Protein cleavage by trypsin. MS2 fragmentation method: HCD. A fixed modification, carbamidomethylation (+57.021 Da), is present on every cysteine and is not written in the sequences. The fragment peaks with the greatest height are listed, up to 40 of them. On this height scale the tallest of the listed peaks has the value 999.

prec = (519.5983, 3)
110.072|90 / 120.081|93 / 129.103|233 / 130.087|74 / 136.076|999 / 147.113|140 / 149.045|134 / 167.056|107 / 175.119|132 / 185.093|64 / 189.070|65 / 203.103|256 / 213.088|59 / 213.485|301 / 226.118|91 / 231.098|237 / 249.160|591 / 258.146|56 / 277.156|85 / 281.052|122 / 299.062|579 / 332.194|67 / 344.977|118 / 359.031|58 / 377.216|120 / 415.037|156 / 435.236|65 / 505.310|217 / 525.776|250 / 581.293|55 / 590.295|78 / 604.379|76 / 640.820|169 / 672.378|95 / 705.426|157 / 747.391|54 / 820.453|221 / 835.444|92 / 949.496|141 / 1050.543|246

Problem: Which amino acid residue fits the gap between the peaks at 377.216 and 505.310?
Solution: The step is 128.094; lysine (K) has residue mass 128.095 and matches it.

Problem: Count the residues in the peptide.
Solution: The peptide has 13 residues.

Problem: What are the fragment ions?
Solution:
mz,ion
175.119,y1 +R
377.216,y3 +TT
505.310,y4 +K
604.379,y5 +V
705.426,y6 +T
820.453,y7 +D
949.496,y8 +E
1050.543,y9 +T
525.776,y9++
590.295,y10++ +E
640.820,y11++ +T
277.156,b2 +YL
581.293,y10-H2O++
249.160,a2
185.093,internal-TT-H2O
203.103,internal-TT
213.088,internal-TE-H2O
231.098,internal-TE
136.076,imm(Y)

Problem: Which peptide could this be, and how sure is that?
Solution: YLTETEDTVKTTR, confident

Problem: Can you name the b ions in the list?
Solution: b2.

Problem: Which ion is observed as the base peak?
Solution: The ion imm(Y) accounts for m/z 136.076: the immonium ion of tyrosine.